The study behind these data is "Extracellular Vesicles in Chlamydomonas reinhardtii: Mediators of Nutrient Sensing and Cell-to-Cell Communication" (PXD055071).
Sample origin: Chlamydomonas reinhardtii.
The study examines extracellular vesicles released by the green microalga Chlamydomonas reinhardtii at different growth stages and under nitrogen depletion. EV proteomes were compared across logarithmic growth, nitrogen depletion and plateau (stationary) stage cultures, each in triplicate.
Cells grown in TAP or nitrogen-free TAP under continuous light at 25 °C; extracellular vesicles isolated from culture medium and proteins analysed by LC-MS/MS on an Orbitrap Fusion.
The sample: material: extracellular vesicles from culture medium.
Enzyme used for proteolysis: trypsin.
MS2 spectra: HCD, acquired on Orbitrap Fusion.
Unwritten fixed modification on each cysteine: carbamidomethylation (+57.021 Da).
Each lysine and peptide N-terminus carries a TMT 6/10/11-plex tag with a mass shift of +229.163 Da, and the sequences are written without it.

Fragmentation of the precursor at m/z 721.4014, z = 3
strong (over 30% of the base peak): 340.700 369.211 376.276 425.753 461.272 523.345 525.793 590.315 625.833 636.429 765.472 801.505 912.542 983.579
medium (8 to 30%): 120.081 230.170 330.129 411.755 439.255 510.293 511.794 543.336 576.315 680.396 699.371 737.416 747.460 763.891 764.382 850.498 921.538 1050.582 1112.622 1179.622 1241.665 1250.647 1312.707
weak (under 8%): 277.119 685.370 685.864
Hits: {"AIEHGLAEEAFEIFK": "99%"}
Chemical formula: C95[13C]8H158N20[15N]2O28; Calculated mass: 2161.1825 Da; Precursor mass error: -0.1 ppm; Explained intensity: 88%; Backbone bonds with an ion: 12 of 14; Measured neutral mass: 2161.182 Da; Order not fixed by the main ion series: A1-E3
Annotation: 120.081 is Imm-F; 230.170 is intact tag; 277.119 is int. FE; 330.129 is int. AEE; 340.700 is b4++; 369.211 is b5++; 376.276 is y1; 425.753 is b6++; 461.272 is b7++; 523.345 is y2; 525.793 is b8++; 543.336 is b3; 590.315 is b9++; 625.833 is b10++; 636.429 is y3; 680.396 is b4; 699.371 is b11++; 737.416 is b5; 747.460 is y4-H2O; 763.891 is b12++; 765.472 is y4; 850.498 is b6; 912.542 is y5; 921.538 is b7; 983.579 is y6; 1050.582 is b8; 1112.622 is y7; 1179.622 is b9; 1241.665 is y8; 1312.707 is y9